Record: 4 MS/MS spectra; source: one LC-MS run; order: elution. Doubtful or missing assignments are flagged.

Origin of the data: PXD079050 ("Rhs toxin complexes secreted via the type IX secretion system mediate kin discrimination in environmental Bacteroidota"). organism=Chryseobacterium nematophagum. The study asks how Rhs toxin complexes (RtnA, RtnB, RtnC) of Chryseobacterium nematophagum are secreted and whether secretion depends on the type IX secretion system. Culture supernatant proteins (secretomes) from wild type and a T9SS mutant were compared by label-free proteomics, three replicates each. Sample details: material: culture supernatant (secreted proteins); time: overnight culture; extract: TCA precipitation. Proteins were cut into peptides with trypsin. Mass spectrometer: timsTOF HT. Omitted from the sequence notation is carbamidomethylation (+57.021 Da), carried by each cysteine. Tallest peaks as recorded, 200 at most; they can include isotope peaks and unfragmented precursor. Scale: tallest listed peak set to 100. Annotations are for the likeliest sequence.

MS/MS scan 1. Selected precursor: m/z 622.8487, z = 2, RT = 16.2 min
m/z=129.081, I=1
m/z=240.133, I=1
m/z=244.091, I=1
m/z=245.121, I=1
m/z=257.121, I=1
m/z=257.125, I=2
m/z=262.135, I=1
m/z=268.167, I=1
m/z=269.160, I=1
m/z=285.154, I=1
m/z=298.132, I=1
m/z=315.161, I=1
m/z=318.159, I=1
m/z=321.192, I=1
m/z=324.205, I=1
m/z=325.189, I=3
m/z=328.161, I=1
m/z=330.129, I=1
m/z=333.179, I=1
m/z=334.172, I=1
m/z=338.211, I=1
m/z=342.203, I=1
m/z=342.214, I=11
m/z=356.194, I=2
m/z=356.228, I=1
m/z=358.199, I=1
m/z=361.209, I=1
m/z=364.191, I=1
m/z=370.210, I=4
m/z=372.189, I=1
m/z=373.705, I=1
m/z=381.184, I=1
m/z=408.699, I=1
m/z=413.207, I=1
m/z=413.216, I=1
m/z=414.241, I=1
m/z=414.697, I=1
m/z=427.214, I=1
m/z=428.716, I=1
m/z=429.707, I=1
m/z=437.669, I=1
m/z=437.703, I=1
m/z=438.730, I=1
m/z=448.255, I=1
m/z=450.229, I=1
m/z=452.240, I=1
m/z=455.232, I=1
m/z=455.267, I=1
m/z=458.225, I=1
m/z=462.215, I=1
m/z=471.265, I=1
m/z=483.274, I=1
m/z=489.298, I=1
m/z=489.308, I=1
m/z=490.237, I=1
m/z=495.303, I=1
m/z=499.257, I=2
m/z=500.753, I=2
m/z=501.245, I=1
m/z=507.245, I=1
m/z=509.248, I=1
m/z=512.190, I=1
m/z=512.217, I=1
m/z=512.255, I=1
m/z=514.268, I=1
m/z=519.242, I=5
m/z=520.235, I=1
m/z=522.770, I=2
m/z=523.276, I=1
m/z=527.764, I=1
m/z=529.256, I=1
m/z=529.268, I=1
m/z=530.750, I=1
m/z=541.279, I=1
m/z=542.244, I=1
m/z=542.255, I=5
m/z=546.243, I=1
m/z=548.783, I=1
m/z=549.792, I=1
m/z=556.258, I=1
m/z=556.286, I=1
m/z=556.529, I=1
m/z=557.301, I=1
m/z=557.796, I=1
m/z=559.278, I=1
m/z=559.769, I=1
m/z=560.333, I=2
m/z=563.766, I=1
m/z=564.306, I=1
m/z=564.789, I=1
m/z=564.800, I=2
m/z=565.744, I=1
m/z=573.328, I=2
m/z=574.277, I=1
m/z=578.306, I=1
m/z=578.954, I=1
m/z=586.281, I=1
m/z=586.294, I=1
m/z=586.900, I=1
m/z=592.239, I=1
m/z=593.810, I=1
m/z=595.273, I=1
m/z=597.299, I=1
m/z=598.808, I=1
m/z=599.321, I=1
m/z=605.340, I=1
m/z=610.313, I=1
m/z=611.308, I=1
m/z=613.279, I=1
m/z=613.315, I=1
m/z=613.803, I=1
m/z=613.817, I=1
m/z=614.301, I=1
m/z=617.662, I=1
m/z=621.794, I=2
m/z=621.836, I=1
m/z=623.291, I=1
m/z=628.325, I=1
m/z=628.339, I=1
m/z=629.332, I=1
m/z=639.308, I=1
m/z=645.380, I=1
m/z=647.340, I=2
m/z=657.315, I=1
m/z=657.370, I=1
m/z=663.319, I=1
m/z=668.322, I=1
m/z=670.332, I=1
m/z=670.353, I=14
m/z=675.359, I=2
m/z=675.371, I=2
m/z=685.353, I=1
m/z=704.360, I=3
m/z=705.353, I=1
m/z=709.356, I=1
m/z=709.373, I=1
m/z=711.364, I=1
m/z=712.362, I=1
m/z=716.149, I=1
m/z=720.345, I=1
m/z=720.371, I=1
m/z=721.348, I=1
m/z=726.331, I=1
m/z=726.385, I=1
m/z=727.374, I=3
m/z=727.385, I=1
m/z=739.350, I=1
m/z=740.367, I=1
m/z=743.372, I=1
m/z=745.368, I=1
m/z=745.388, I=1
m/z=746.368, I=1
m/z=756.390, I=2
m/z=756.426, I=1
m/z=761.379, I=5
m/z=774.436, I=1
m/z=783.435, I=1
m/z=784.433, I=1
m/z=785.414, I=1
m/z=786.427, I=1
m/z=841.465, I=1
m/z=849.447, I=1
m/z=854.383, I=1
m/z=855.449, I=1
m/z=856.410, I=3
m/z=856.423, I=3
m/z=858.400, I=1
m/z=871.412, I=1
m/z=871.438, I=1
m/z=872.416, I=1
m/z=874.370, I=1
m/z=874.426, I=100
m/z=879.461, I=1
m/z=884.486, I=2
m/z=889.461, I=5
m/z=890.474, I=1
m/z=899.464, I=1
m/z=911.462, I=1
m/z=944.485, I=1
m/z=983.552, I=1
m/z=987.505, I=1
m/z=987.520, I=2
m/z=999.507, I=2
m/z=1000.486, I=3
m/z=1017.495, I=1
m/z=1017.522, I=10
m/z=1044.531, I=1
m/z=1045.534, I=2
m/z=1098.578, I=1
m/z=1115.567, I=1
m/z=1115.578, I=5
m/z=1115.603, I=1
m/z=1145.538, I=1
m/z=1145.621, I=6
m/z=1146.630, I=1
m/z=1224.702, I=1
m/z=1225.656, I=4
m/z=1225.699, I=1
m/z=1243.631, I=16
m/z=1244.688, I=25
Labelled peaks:
262.14: y2+ +DK
361.21: y3+ +V
489.31: y4+ +K
560.33: y5+ +A
675.37: y6+ +D
774.44: y7+ +V
889.46: y8+ +D
1017.52: y9+ +Q
1145.62: y10+ +K
356.23: b3+ +VKQ
685.35: b6+ +DVD
756.39: b7+ +A
884.49: b8+ +K
983.55: b9+ +V
1098.58: b10+ +D
549.79: b10++
756.43: y7-H2O+
999.51: y9-H2O+
1000.49: y9-NH3+
500.75: y9-NH3++
564.31: y10-H2O++
564.80: y10-NH3++
668.32: b6-NH3+
334.17: b6-H2O++
483.27: b9-H2O++
541.28: b10-NH3++
1244.69: precursor+
1146.63: y10+ isotope
Peptide candidates:
#1 VKQDVDAKVDK (90%)
Precursor mass error: +4.5 ppm | Order taken from the database: none

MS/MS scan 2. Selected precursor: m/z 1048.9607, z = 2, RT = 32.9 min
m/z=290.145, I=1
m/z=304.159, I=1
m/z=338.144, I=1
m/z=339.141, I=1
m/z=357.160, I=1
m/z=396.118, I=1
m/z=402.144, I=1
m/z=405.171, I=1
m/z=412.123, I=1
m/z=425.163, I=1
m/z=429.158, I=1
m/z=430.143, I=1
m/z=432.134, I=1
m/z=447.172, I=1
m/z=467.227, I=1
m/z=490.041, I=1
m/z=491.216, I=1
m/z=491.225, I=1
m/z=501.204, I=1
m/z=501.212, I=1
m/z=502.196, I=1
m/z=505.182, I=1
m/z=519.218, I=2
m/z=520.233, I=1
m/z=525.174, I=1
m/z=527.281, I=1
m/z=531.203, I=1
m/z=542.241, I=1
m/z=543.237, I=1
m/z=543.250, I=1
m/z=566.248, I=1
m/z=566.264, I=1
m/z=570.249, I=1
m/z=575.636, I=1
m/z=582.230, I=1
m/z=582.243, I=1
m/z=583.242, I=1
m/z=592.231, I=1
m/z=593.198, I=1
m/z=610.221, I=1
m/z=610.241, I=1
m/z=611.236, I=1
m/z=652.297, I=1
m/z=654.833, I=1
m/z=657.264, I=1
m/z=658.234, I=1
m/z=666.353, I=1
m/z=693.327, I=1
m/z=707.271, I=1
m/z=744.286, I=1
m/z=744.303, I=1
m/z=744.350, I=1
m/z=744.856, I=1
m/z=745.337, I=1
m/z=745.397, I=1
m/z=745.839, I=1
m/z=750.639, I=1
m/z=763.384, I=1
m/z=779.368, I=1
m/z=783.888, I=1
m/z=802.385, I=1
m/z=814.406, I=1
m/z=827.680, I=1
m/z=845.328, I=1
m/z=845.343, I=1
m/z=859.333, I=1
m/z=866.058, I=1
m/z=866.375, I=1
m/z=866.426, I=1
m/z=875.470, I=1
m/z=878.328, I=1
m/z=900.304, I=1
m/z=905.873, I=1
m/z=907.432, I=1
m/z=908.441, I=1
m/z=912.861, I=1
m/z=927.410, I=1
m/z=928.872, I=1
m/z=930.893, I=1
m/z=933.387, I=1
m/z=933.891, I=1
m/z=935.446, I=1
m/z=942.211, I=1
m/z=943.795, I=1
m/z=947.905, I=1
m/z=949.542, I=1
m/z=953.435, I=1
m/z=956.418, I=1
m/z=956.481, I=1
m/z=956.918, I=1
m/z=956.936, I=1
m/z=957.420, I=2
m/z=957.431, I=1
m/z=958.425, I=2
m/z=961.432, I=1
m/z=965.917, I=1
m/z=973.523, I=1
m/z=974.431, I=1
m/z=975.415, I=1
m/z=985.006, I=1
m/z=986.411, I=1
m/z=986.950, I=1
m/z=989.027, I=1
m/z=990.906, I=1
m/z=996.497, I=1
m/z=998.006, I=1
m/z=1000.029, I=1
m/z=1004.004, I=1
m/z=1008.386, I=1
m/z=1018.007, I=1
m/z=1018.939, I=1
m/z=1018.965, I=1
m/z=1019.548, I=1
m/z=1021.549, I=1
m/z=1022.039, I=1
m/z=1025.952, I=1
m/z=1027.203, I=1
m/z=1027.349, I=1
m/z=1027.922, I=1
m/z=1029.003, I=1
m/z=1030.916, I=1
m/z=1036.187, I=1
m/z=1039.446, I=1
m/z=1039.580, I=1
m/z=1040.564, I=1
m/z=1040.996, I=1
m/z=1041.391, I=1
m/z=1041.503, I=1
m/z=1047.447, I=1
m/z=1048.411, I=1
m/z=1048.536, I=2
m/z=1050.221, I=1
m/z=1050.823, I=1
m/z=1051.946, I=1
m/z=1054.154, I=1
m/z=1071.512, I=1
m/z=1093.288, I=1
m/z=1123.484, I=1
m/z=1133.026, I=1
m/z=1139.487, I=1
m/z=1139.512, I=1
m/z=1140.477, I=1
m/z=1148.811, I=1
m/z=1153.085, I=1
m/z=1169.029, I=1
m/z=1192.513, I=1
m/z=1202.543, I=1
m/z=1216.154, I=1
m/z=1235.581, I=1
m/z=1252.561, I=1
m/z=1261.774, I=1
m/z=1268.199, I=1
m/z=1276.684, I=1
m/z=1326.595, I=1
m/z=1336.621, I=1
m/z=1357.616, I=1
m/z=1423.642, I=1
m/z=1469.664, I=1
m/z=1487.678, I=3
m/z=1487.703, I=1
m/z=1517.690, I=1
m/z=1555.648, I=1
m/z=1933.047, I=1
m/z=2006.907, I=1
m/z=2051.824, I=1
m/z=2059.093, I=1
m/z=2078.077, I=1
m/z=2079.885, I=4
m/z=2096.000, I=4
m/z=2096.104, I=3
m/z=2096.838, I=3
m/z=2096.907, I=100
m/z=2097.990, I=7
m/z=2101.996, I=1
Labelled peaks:
290.15: y2+ +DR
405.17: y3+ +D
542.24: y4+ +H
657.26: y5+ +D
744.29: y6+ +S
845.34: y7+ +T
1071.51: y9+ +II
1202.54: y10+ +M
652.30: y11++ +T
1487.68: y13+ +PS
744.35: y13++
905.87: y15++ +CY
956.42: y16++ +T
447.17: b4+
610.22: b5+ +Y
707.27: b6+ +P
1139.49: b10+
1252.56: b11+ +I
1555.65: b14+ +TSD
1469.66: y13-H2O+
947.91: y16-NH3++
429.16: b4-H2O+
430.14: b4-NH3+
593.20: b5-NH3+
878.33: b8-NH3+
1008.39: b9-H2O+
1423.64: b13-NH3+
582.23: a5+
2096.91: precursor+
744.86: y13++ isotope
Peptide candidates:
#1 ANTCYPSTMIITSDHDDR (60%)

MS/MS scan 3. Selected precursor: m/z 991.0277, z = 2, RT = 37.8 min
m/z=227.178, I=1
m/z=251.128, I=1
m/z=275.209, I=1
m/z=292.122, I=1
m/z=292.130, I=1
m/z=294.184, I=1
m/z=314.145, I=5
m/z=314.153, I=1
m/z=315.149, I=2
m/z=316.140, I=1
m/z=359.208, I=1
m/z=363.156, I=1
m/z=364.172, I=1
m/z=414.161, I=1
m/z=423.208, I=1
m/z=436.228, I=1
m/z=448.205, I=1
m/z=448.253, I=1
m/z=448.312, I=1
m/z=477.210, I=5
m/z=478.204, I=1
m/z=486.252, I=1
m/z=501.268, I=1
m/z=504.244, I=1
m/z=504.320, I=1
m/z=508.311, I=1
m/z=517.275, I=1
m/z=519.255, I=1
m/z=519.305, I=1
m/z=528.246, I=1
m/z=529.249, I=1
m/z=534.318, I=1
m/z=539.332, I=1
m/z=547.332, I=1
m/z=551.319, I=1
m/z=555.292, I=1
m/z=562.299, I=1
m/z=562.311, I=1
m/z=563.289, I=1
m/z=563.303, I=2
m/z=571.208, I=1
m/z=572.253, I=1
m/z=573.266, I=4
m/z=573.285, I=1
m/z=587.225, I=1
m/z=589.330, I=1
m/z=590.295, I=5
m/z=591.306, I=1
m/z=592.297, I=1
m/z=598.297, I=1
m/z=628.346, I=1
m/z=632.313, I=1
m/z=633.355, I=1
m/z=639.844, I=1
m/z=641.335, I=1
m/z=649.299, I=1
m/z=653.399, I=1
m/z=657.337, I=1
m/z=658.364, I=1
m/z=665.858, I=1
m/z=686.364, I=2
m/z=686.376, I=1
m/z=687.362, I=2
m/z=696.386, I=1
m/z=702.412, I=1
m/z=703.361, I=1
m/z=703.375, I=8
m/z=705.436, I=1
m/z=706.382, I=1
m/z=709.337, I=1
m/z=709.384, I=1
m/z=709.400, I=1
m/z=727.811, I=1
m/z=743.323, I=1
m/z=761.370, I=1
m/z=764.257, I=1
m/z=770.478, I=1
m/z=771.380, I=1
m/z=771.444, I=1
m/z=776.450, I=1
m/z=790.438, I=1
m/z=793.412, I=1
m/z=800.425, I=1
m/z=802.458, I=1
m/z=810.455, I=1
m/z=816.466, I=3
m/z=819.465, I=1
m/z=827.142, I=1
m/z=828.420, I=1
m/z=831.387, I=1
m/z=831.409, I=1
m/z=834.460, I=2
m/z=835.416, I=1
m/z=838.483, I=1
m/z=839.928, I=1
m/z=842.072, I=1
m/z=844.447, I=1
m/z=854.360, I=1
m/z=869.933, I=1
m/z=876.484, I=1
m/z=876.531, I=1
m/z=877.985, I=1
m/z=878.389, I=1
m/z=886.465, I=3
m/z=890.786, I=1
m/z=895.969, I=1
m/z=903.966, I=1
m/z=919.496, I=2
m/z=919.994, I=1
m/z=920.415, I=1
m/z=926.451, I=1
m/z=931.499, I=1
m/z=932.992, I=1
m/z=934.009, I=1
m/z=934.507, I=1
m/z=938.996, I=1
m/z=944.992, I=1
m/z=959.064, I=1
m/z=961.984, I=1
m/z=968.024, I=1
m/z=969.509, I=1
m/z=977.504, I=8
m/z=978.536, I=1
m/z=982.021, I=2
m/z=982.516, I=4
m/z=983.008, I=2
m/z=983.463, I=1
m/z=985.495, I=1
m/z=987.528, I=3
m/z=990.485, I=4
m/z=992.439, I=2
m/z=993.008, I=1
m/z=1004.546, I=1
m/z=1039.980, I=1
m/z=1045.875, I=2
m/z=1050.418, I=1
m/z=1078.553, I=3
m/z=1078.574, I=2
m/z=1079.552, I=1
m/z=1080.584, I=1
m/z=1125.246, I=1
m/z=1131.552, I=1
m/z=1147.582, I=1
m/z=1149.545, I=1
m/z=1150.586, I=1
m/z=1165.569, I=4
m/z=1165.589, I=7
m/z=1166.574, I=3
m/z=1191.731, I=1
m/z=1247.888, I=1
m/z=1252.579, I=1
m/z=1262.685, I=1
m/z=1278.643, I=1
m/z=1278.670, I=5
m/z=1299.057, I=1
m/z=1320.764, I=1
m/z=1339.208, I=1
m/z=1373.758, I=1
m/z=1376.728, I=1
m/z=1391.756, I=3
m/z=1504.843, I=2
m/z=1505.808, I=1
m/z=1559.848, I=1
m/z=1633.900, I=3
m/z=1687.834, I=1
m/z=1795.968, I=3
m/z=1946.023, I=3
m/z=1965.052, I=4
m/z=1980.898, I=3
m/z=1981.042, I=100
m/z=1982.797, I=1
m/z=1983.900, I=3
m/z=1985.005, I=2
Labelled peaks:
294.18: y2+ +FK
551.32: y4+ +KE
977.50: y8+
1078.55: y9+ +T
1165.59: y10+ +S
1278.67: y11+ +L
639.84: y11++
1391.76: y12+ +L
696.39: y12++
1504.84: y13+ +I
834.46: y14++ +Y
1795.97: y15+ +Q
934.01: y16++ +A
314.15: b3+ +NAQ
477.21: b4+ +Y
590.30: b5+ +I
703.38: b6+ +L
816.47: b7+ +L
1004.55: b9+ +ST
844.45: b15++
1147.58: y10-H2O+
1373.76: y12-H2O+
573.27: b5-NH3+
886.47: b8-NH3+
987.53: b9-NH3+
562.30: a5+
982.02: precursor-H2O++
982.52: precursor-NH3++
1981.04: precursor+
519.26: NKEF internal
555.29: PNTNK internal
315.15: b3+ isotope
934.51: y16++ isotope
1079.55: y9+ isotope
Peptide candidates:
#1 NAQYILLSTPNTNKEFK (99%)
Precursor mass error: +4.6 ppm | Order taken from the database: P10-N13, K14-E15, F16-K17

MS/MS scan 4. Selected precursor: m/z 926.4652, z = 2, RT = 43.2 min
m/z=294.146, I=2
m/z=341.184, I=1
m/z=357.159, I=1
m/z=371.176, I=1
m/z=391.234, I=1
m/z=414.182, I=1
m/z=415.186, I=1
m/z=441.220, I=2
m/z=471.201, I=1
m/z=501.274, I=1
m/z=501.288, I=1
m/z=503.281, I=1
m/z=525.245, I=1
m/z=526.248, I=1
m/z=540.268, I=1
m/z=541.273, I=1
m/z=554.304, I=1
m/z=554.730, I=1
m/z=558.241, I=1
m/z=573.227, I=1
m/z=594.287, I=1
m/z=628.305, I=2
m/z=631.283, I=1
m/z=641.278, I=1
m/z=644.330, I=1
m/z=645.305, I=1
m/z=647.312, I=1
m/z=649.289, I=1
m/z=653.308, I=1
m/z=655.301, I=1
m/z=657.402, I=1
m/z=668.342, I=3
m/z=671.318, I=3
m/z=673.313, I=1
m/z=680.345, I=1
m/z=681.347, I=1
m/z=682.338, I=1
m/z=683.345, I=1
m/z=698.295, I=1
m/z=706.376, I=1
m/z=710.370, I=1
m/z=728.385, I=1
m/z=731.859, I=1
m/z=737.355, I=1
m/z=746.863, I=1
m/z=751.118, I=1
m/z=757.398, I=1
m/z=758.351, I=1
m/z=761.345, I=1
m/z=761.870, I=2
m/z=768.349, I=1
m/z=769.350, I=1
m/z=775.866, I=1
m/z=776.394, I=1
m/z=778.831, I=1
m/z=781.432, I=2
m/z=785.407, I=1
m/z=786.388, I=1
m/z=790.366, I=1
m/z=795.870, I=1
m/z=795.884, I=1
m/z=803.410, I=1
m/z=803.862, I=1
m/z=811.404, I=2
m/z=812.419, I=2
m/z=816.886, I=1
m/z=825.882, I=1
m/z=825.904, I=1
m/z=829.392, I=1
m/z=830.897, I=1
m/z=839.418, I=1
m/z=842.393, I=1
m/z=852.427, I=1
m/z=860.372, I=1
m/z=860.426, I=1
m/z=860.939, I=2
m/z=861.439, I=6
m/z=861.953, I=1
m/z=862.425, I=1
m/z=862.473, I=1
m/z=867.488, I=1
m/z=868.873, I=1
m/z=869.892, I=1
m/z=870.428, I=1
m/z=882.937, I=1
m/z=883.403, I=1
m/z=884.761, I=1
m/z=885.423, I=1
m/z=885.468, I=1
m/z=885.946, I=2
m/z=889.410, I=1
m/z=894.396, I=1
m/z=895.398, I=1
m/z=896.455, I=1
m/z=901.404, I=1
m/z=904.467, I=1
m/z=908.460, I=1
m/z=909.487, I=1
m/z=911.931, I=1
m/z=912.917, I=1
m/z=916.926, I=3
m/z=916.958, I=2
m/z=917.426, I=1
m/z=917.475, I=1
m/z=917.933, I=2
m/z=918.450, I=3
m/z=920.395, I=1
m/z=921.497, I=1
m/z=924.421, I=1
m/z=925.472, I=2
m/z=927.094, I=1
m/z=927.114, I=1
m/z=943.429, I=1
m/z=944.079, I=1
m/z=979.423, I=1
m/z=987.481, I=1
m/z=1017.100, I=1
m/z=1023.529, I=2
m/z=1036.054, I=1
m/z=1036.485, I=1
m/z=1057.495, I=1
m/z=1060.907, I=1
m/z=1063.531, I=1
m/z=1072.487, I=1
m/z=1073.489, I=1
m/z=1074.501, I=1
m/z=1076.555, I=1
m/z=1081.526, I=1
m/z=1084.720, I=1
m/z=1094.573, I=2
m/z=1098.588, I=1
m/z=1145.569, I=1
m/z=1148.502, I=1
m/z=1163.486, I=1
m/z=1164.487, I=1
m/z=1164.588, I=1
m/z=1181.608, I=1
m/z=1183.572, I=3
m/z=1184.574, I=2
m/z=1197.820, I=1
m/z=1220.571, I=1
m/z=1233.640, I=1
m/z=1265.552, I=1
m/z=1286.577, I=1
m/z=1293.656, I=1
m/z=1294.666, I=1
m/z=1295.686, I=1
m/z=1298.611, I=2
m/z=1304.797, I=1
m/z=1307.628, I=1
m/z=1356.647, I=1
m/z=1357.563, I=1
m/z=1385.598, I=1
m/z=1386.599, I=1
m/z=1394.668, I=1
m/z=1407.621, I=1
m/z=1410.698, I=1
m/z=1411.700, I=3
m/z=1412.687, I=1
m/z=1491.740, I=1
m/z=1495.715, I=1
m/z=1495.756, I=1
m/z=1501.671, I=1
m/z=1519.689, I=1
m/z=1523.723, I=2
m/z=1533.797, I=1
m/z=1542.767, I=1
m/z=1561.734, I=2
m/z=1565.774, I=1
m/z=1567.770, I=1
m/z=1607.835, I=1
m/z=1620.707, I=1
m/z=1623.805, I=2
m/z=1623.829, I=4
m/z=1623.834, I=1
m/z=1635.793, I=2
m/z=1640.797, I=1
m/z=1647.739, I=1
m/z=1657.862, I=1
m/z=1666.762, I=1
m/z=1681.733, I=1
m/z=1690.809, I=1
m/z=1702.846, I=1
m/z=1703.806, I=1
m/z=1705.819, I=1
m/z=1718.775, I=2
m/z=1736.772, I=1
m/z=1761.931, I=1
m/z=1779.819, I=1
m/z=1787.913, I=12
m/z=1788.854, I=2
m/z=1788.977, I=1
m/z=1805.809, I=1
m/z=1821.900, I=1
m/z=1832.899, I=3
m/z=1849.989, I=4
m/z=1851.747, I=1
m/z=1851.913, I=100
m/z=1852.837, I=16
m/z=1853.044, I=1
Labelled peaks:
294.15: y2+ +M(ox)K
441.22: y3+ +F
554.30: y4+ +L
668.34: y5+ +N
781.43: y6+ +I
909.49: y7+ +Q
1023.53: y8+ +N
1094.57: y9+ +A
1181.61: y10+ +S
1294.67: y11+ +L
1495.76: y14+ +GGS
1623.81: y15+ +Q
812.42: y15++
860.94: y16++ +P
357.16: b3+ +MPQ
414.18: b4+ +G
471.20: b5+ +G
558.24: b6+ +S
671.32: b7+ +L
758.35: b8+ +S
829.39: b9+ +A
943.43: b10+ +N
1298.61: b13+ +QIN
1411.70: b14+ +L
1705.82: b16+ +FM(ox)
1164.59: y10-NH3+
803.41: y15-H2O++
1702.85: y16-H2O+
852.43: y16-NH3++
653.31: b7-H2O+
1394.67: b14-NH3+
1851.91: precursor+
Peptide candidates:
#1 MPQGGSLSANQINLFM(ox)K (90%)
Precursor mass error: +7.5 ppm | Order taken from the database: none